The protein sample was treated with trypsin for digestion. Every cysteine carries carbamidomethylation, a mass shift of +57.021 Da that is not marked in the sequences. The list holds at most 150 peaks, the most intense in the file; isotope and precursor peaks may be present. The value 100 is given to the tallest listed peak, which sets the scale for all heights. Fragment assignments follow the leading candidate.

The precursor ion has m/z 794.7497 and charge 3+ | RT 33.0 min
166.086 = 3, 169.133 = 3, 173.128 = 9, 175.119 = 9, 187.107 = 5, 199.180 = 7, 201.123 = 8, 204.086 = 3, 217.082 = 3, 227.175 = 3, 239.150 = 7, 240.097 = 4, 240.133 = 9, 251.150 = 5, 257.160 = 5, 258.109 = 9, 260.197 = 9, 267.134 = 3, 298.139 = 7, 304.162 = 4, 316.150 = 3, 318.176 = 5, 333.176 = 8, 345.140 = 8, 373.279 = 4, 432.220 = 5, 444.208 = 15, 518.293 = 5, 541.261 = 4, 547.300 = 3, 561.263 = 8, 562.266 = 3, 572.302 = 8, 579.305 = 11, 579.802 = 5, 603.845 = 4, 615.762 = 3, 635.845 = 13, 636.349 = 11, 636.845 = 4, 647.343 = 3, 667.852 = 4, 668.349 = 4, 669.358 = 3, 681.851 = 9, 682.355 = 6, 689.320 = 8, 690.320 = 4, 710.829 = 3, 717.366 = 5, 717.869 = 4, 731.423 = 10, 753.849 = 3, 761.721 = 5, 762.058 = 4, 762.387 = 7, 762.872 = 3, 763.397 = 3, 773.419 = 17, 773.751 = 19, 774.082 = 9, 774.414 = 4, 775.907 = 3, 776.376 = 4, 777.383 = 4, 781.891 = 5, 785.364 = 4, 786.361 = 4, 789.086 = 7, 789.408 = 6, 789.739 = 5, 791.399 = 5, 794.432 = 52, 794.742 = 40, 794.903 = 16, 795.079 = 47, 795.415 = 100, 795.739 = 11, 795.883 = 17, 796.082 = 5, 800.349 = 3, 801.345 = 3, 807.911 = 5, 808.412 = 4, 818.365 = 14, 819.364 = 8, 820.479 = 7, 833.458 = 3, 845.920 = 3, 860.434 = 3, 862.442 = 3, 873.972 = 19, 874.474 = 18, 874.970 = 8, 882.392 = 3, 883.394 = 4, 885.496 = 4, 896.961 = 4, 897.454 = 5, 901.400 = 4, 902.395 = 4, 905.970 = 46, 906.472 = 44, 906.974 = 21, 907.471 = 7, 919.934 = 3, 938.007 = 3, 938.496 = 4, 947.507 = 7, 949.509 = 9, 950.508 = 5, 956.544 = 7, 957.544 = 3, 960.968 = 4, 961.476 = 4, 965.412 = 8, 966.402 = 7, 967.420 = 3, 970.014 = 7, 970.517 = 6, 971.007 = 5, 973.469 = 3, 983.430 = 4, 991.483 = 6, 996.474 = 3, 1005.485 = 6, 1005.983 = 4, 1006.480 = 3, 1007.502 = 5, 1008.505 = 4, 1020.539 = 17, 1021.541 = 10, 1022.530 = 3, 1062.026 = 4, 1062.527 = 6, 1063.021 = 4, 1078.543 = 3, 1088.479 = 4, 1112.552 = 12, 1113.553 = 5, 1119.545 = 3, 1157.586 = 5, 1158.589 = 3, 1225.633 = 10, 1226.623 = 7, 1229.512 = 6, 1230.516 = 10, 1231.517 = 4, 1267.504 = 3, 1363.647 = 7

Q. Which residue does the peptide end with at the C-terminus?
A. That is lysine (K).

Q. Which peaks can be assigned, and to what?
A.
260.197 y2
373.279 y3
949.509 y9
1020.539 y10
1157.586 y11
579.305 y11 2+
635.845 y12 2+
807.911 y16 2+
905.970 y18 2+
970.014 y19 2+
761.721 y22 3+
187.107 b2
316.150 b3
444.208 b4
572.302 b5
1112.552 b11
1225.633 b12
681.851 b13 2+
717.366 b14 2+
781.891 b15 2+
845.920 b17 2+
1005.485 b20 2+
1062.026 b21 2+
885.496 y9-CH4SO
956.544 y10-CH4SO
547.300 y11-CH4SO 2+
603.845 y12-CH4SO 2+
775.907 y16-CH4SO 2+
873.972 y18-CH4SO 2+
896.961 y18-H2O 2+
897.454 y18-NH3 2+
298.139 b3-H2O
960.968 b19-H2O 2+
996.474 b20-H2O 2+
773.419 p-CH4SO 3+
794.742 p 3+
240.097 internal AEG-H2O
258.109 internal AEG
345.140 internal SEQ
541.261 internal PVTAGD
579.802 y11 2+ 13C
636.349 y12 2+ 13C
636.845 y12 2+ 13C2
682.355 b13 2+ 13C
717.869 b14 2+ 13C
762.058 y22 3+ 13C
762.387 y22 3+ 13C2
773.751 p-CH4SO 3+ 13C
774.082 p-CH4SO 3+ 13C2
774.414 p-CH4SO 3+ 13C3
795.079 p 3+ 13C
795.415 p 3+ 13C2
808.412 y16 2+ 13C
874.474 y18-CH4SO 2+ 13C
874.970 y18-CH4SO 2+ 13C2
906.472 y18 2+ 13C
906.974 y18 2+ 13C2
907.471 y18 2+ 13C3
950.508 y9 13C
957.544 y10-CH4SO 13C
961.476 b19-H2O 2+ 13C
970.517 y19 2+ 13C
1005.983 b20 2+ 13C
1006.480 b20 2+ 13C2
1021.541 y10 13C
1062.527 b21 2+ 13C
1063.021 b21 2+ 13C2
1113.553 b11 13C
1158.589 y11 13C

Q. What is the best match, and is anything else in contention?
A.
1. VSEQKPVTAGDLHAEGAM[+15.9949]TALLK 0.99